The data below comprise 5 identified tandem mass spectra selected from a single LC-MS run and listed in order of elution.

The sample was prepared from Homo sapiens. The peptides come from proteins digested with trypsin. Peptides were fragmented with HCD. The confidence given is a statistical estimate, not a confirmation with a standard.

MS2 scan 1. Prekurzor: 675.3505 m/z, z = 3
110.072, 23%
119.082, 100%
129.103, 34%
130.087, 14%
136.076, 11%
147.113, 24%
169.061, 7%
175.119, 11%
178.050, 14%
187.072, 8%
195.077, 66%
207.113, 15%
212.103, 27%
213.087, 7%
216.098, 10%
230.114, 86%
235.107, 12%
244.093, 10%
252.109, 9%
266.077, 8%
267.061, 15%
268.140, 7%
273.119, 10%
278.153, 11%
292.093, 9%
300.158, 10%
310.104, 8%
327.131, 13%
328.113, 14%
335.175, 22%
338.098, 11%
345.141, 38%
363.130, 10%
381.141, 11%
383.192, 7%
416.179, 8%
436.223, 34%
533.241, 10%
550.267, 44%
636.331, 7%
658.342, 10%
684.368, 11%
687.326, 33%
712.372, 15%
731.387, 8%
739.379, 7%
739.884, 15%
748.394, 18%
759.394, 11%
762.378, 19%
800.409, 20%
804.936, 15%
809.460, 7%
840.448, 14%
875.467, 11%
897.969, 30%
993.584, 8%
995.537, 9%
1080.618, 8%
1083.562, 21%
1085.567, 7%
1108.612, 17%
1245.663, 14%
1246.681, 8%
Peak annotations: 110.072 is H immonium, 129.103 is y1-H2O, 130.087 is y1-NH3, 147.113 is y1, 187.072 is DA internal, 212.103 is b2-H2O, 213.087 is b2-NH3, 216.098 is NT internal, 230.114 is b2, 244.093 is QD internal, 252.109 is HN internal, 273.119 is NTG internal, 278.153 is y2, 300.158 is DAL internal, 327.131 is b3-H2O, 328.113 is b3-NH3, 335.175 is y3, 345.141 is b3, 416.179 is b4, 436.223 is y4, 533.241 is y5-NH3, 550.267 is y5, 684.368 is y12^2, 687.326 is y6, 739.884 is y13-NH3^2, 748.394 is y13^2, 800.409 is y7, 804.936 is y14^2, 840.448 is y15^2, 897.969 is y16^2, 1083.562 is y10
Suggested sequence: TQDALQQRPSVLHNTGMK
Probability: 99%
Molecular formula: C84H142N28O28S; Calculated mass: 2023.0269 Da; Mass error: +1.4 ppm; Bond coverage: 13 of 17; Organism: Homo sapiens; Order not shown by the fragments: T1-Q2, Q7-R8, P9-V11

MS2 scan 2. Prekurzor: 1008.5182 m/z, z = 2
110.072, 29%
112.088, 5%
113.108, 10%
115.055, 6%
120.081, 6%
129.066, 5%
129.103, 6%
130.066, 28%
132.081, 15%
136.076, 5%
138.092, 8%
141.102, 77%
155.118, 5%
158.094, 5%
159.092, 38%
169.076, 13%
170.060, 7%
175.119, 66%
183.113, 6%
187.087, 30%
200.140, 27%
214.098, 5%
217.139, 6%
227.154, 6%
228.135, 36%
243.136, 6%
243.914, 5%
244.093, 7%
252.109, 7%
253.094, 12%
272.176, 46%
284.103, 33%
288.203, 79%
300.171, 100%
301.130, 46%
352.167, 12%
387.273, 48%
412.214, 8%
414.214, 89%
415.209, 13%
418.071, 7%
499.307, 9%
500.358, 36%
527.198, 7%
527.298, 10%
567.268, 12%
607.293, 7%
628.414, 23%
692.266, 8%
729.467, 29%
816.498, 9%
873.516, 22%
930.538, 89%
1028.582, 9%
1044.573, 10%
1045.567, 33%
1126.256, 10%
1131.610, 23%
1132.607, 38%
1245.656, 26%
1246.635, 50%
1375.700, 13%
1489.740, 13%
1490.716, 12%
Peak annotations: 112.088 is R-NH3 immonium, 158.094 is y1-NH3, 159.092 is W immonium, 175.119 is y1, 200.140 is NL-CO internal, 228.135 is NL internal, 244.093 is NE internal, 272.176 is a2, 288.203 is y2, 300.171 is b2, 301.130 is WN internal, 387.273 is y3, 414.214 is b3, 499.307 is a4, 500.358 is y4, 527.298 is b4, 628.414 is y5, 729.467 is y6, 816.498 is y7, 873.516 is y8, 930.538 is y9, 1045.567 is y10, 1132.607 is y11, 1246.635 is y12, 1375.700 is y13, 1489.740 is y14
Suggested sequence: IWNLNENSN(deam)GGSTQLVLR
Probability: 85%
Molecular formula: C86H138N26O30; Calculated mass: 2015.0072 Da; Mass error: +7.3 ppm; Bond coverage: 16 of 17; Order not shown by the fragments: I1-W2

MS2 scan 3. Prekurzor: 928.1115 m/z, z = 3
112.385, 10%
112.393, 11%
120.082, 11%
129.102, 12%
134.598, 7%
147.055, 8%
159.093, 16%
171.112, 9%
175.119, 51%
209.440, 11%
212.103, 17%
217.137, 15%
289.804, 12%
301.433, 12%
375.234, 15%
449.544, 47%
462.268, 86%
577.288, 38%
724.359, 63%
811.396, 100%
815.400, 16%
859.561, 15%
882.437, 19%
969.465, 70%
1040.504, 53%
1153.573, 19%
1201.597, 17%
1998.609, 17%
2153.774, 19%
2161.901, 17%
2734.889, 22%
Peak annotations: 120.082 is F immonium, 159.093 is W immonium, 175.119 is y1, 212.103 is NP internal, 375.234 is y3, 462.268 is y4, 577.288 is y5, 724.359 is y6, 811.396 is y7, 882.437 is y8, 969.465 is y9, 1040.504 is y10, 1153.573 is y11
Suggested sequence: WSPTGPATSNPNSSIMLASASFDSTVR as its M+1 isotope
Probability: 90%
Molecular formula: C119H185N33O42S; Calculated mass: 2780.3076 Da; Bond coverage: 10 of 26; Organism: Homo sapiens; Order not shown by the fragments: W1-M16, T25-V26

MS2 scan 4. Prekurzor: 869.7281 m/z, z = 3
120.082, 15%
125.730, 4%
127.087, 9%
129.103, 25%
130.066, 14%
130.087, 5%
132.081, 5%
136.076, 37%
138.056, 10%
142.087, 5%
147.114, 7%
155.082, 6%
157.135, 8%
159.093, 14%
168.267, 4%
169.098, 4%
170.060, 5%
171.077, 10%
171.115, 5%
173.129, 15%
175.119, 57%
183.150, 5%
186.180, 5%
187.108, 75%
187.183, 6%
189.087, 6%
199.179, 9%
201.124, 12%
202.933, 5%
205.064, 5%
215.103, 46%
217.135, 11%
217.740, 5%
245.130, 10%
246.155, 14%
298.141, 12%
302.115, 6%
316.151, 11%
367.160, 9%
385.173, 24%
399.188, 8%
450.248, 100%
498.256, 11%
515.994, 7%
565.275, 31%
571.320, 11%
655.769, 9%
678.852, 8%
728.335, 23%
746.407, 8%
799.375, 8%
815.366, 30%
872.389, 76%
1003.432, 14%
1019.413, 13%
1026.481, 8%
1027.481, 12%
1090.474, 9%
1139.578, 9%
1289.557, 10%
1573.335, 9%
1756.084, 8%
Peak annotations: 120.082 is F immonium, 136.076 is Y immonium, 159.093 is W immonium, 171.077 is TS-H2O internal, 173.129 is VT-CO internal, 175.119 is y1, 187.108 is a2, 189.087 is TS internal, 201.124 is VT internal, 205.064 is M(ox)G internal, 215.103 is b2, 246.155 is y2, 298.141 is b3-H2O, 302.115 is DW internal, 316.151 is b3, 385.173 is b4-H2O, 399.188 is y7-H2O^2, 450.248 is y4, 498.256 is b5-H2O, 565.275 is y5, 728.335 is y6, 799.375 is b7-H2O, 815.366 is y7, 872.389 is y8, 1019.413 is y9, 1090.474 is y10
Suggested sequence: DVTSLDWNSDGTLLAM(ox)GSYDGFAR
Probability: 90%
Molecular formula: C112H167N29O41S; Calculated mass: 2606.1595 Da; Mass error: +1.1 ppm; Bond coverage: 11 of 23; Organism: Homo sapiens; Order not shown by the fragments: D1-V2, S4-L14, G21-F22

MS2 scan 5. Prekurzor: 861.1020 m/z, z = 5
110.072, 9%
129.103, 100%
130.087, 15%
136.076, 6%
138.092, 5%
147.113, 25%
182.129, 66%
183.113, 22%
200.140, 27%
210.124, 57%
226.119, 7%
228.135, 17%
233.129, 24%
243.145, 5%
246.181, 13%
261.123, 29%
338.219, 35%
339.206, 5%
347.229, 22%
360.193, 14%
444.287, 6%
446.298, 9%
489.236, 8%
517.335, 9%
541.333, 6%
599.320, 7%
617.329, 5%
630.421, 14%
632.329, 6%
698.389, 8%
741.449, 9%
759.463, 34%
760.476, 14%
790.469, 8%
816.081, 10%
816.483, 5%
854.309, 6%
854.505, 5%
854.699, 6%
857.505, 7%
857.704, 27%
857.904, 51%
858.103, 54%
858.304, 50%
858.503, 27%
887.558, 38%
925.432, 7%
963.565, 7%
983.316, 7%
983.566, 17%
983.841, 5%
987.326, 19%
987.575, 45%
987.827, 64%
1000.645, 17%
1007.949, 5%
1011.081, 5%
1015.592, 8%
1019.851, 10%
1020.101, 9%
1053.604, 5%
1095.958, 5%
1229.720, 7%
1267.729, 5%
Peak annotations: 110.072 is H immonium, 129.103 is y1-H2O, 130.087 is y1-NH3, 136.076 is Y immonium, 147.113 is y1, 200.140 is a2, 210.124 is b2-H2O, 228.135 is b2, 246.181 is y2, 338.219 is b3-H2O, 339.206 is b3-NH3, 347.229 is y3, 360.193 is PYV internal, 444.287 is y8^2, 446.298 is y4, 489.236 is PYVE internal, 517.335 is y5, 599.320 is b5-NH3, 630.421 is y6, 632.329 is b11-NH3^2, 698.389 is b6-NH3, 741.449 is y7-H2O, 759.463 is y7, 857.704 is parent-NH3^5, 857.904 is parent-NH3^5 iso1, 858.103 is parent-NH3^5 iso2, 858.304 is parent-NH3^5 iso3, 887.558 is y8, 1000.645 is y9, 1007.949 is y27^3
Suggested sequence: QVKPYVEEGLHPQIIIRAFRTATQLAVNKIKEIAVTVK
Probability: 90%
Molecular formula: C197H330N54O53; Calculated mass: 4300.4787 Da; Mass error: -1.2 ppm; Bond coverage: 11 of 37; Organism: Homo sapiens; Order not shown by the fragments: Q1-V2, K3-H11, P12-K29